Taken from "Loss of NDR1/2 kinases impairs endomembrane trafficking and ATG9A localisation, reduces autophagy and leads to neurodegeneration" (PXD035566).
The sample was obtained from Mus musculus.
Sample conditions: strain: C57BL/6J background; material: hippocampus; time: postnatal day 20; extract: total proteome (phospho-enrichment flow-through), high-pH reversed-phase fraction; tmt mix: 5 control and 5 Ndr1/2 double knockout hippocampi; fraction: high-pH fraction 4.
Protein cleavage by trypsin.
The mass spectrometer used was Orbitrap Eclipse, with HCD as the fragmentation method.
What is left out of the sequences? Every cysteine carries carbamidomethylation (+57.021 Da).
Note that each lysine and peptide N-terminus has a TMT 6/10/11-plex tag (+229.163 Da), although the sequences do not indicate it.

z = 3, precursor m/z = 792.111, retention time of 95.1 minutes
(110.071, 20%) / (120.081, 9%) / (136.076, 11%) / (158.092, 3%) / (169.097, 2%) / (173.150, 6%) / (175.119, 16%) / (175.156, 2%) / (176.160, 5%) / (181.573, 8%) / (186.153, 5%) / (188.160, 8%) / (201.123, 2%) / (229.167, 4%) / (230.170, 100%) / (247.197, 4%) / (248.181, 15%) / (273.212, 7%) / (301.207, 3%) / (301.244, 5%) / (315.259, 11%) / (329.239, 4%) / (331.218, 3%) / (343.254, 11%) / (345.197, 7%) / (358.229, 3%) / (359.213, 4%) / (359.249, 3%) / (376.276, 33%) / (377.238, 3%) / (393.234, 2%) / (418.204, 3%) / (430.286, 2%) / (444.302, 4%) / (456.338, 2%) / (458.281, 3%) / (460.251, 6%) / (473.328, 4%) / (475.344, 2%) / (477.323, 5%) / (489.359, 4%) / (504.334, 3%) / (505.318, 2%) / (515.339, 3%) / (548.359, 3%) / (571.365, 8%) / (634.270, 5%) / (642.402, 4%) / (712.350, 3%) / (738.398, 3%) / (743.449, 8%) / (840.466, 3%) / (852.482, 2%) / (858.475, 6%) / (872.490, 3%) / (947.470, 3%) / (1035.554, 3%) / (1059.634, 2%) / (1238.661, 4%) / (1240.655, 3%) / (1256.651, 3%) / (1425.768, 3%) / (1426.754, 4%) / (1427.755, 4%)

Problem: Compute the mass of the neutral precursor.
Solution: A neutral mass of 2373.311 Da follows from (m/z − 1.00728) × 3.

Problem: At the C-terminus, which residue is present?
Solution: R, arginine.

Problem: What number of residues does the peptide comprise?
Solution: Peptide length = 17 residues.

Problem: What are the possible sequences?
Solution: ILDATDQESLELKPTSR - 99%

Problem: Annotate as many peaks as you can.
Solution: y1-NH3 158.09, y1 175.12, intact tag 230.17, a1 315.26, b1 343.25, b2 456.34, y4 460.25, b3 571.37, b4 642.40, b5 743.45, b6-H2O 840.47, b6 858.48, y7 1059.63